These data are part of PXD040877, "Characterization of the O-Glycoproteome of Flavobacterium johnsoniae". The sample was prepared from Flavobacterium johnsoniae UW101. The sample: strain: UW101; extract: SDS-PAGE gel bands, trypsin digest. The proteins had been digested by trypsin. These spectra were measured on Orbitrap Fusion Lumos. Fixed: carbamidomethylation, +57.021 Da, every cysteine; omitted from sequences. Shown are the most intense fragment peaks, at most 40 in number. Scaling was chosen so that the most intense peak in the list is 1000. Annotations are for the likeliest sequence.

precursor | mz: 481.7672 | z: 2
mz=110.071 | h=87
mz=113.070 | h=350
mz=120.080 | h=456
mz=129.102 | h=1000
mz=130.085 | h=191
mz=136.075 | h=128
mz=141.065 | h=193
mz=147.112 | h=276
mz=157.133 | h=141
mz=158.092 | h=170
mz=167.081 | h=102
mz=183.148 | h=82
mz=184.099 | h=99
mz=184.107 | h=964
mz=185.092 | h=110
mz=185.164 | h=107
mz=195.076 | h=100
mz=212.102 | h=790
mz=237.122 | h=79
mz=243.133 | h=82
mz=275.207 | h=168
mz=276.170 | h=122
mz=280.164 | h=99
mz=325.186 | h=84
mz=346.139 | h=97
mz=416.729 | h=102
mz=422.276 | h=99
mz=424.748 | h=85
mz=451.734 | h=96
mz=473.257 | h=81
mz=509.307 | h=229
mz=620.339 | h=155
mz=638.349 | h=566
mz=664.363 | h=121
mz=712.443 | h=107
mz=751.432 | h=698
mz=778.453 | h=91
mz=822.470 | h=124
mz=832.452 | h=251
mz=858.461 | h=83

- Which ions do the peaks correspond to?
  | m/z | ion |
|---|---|
| 147.112 | y1+ +K |
| 275.207 | y2+ +K |
| 422.276 | y3+ +F |
| 509.307 | y4+ +S |
| 638.349 | y5+ +E |
| 751.432 | y6+ +L |
| 822.470 | y7+ +A |
| 141.065 | b1+ +(+26.02)-N |
| 212.102 | b2+ +A |
| 325.186 | b3+ +L |
| 129.102 | y1-H2O+ |
| 130.085 | y1-NH3+ |
| 620.339 | y5-H2O+ |
| 195.076 | b2-NH3+ |
| 113.070 | a1+ |
| 184.107 | a2+ |
| 473.257 | precursor-NH3++ |
| 243.133 | int(LE) |
| 276.170 | int(FK) |
| 120.080 | immonium F |

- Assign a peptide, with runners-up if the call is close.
  (+26.02)-NALESFKK - high

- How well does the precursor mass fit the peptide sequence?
  The computed m/z is 481.7689; the error is therefore -3.6 ppm.

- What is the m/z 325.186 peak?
  m/z 325.186 is identified as b3+, representing the first 3 residues (NAL), charge 1+.